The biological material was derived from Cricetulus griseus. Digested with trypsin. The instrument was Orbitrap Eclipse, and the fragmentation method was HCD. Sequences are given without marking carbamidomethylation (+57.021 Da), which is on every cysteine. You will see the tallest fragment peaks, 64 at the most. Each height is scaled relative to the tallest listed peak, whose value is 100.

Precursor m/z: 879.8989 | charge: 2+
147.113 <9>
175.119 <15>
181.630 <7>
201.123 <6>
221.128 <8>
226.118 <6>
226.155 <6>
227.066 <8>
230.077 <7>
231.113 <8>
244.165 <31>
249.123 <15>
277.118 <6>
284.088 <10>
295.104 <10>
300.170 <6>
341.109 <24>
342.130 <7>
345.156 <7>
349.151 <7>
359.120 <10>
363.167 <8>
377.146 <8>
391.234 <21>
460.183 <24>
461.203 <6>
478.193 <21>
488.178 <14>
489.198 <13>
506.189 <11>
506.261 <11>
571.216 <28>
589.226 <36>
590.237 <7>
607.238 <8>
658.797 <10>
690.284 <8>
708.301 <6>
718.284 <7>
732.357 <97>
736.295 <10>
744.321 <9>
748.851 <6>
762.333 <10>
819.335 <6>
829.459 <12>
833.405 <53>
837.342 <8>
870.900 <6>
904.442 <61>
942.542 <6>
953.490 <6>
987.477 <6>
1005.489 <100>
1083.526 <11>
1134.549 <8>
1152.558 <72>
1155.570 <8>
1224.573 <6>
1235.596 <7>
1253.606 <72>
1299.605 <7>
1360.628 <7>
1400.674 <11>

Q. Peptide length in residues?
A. Its length is 16 residues.

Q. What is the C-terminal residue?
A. K, that is, lysine.

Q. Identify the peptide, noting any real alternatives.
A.
1) EDGGFTFTATPEDFPK, 99%

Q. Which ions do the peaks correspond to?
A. 147.113: y(1)+, 244.165: y(2)+, 391.234: y(3)+, 506.261: y(4)+, 732.357: y(6)+, 833.405: y(7)+, 904.442: y(8)+, 1005.489: y(9)+, 1152.558: y(10)+, 1253.606: y(11)+, 1400.674: y(12)+, 359.120: b(4)+, 506.189: b(5)+, 607.238: b(6)+, 226.155: y(2)-H2O+, 987.477: y(9)-H2O+, 1134.549: y(10)-H2O+, 1235.596: y(11)-H2O+, 748.851: y(14)-H2O++, 227.066: b(2)-H2O+, 284.088: b(3)-H2O+, 341.109: b(4)-H2O+, 488.178: b(5)-H2O+, 589.226: b(6)-H2O+, 736.295: b(7)-H2O+, 837.342: b(8)-H2O+, 478.193: a(5)+, 870.900: prec-H2O++, 221.128: int FT-CO, 230.077: int DGG, 231.113: int FT-H2O, 249.123: int FT, 342.130: int PED, 363.167: int GGFT, 377.146: int DGGF, 489.198: int PEDF

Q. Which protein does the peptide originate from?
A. Transducin beta-like protein 2 (Tbl2, A0A3L7HMJ0), residues 167 to 182.

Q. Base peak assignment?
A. Assignment for m/z 1005.489: y(9)+, i.e. the last 9 residues (TATPEDFPK), charge 1+.

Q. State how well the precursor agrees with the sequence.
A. Calculation gives m/z 879.8965, hence an error of +2.7 ppm.

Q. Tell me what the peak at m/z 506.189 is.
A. m/z 506.189 corresponds to b(5)+, i.e. the first 5 residues (EDGGF), charge 1+.